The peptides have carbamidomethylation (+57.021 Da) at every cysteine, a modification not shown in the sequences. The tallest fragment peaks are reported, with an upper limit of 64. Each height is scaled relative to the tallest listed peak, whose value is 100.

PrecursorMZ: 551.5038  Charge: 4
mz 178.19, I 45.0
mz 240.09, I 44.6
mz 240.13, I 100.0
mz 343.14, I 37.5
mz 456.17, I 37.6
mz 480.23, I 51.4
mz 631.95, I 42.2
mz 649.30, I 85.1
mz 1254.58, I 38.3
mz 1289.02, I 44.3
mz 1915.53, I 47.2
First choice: KGQYDGQEAQNDAM[+15.9949]ILYDK
ID confidence: low
Neutral mass: 2201.986 Da
Peak assignments: 649.30 (b(6))

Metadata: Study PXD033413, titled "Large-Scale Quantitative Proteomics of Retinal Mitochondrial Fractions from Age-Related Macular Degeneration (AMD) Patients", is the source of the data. The sample originates from Homo sapiens. Experimental condition: material: retinal pigment epithelium, organelle-enriched fraction; clinical group: early AMD (Minnesota Grading System stage 2). Proteins were digested with trypsin. MS used: Orbitrap Fusion Lumos.